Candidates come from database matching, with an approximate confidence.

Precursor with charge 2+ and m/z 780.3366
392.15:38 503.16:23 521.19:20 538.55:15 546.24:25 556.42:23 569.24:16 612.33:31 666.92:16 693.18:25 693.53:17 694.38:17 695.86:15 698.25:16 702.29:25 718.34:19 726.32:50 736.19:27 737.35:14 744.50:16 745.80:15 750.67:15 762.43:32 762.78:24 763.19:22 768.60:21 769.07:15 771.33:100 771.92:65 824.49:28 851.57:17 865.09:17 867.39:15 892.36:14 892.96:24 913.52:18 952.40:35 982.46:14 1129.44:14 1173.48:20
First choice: GVAC[+57.0215]GYGAMFQGGER
Reliability: good
Runners-up: none in contention
Chemical formula: C65H98N20O21S2
Precursor mass error: -4.5 ppm
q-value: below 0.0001
Organism: Prymnesium parvum
Measured neutral mass: 1558.659 Da
Order taken from the database: G1-V2, C4-Y6, G7-A8, Q11-R15
Ion assignments:
392.15 38 ?
503.16 23 ?
521.19 20 ?
538.55 15 ?
546.24 25 y5
556.42 23 ?
569.24 16 ?
612.33 31 ?
666.92 16 y12++
693.18 25 y6
693.53 17 ?
694.38 17 ?
695.86 15 ?
698.25 16 ?
702.29 25 y13++
718.34 19 b8-H2O
726.32 50 ?
736.19 27 b8
737.35 14 b8 13C
744.50 16 ?
745.80 15 ?
750.67 15 ?
762.43 32 ?
762.78 24 ?
763.19 22 ?
768.60 21 ?
769.07 15 ?
771.33 100 precursor-H2O++
771.92 65 ?
824.49 28 y7
851.57 17 ?
865.09 17 ?
867.39 15 b9
892.36 14 ?
892.96 24 ?
913.52 18 ?
952.40 35 y9
982.46 14 ?
1129.44 14 ?
1173.48 20 ?

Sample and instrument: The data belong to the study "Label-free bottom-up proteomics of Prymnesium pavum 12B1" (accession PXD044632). Derived from Prymnesium parvum. Sample details: strain: 12B1; material: lyophilized cell pellet; extract: tryptic peptides (urea/SDS lysate). Cleaved with trypsin. Instrument used: Orbitrap Fusion. Fragmentation used: CID. Fragment tolerance: 0.5 m/z.